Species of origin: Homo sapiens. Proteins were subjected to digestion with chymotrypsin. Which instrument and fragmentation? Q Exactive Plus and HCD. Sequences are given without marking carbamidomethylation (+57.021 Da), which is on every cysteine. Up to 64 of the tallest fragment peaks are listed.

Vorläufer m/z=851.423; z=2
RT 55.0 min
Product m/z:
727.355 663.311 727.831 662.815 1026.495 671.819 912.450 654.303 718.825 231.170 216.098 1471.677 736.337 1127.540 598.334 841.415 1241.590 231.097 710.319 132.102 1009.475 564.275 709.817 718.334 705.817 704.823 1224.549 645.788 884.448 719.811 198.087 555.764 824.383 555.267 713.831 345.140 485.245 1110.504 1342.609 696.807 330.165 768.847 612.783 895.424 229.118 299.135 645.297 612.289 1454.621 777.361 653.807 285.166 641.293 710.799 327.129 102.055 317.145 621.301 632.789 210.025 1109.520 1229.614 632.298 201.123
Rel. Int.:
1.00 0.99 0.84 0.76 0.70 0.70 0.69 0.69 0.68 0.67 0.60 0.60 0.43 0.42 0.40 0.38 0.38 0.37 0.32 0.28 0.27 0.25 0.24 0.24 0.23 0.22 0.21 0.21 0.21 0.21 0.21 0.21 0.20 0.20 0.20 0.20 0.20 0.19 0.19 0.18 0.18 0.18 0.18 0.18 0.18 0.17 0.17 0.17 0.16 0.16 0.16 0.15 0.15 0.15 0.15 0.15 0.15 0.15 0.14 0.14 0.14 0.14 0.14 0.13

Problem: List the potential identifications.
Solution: QREALENANTNTEVL
Confidence in the match: firm
Alternatives: none

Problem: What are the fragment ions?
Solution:
immonium E	102.055
y(1)	132.102
int. NT-H2O	198.087
int. EV-CO	201.123
int. NT	216.098
int. EV	229.118
int. TE	231.097
y(2)	231.170
b(2)	285.166
int. TNT-H2O	299.135
int. TNT	317.145
int. NTE-H2O	327.129
int. TEV	330.165
int. NTE	345.140
b(4)	485.245
b(10)-H2O²⁺	555.267
b(10)-NH3²⁺	555.764
b(10)²⁺	564.275
b(5)	598.334
b(11)-H2O²⁺	612.289
b(11)-NH3²⁺	612.783
b(11)²⁺	621.301
b(12)-H2O²⁺	662.815
b(12)-NH3²⁺	663.311
b(12)²⁺	671.819
b(13)-NH3²⁺	727.831
b(13)²⁺	736.337
b(14)-NH3²⁺	777.361
b(7)-NH3	824.383
b(7)	841.415
b(8)-NH3	895.424
b(8)	912.450
b(9)-NH3	1009.475
b(9)	1026.495
b(10)-H2O	1109.520
b(10)-NH3	1110.504
b(10)	1127.540
b(11)-NH3	1224.549
b(11)	1241.590
b(13)	1471.677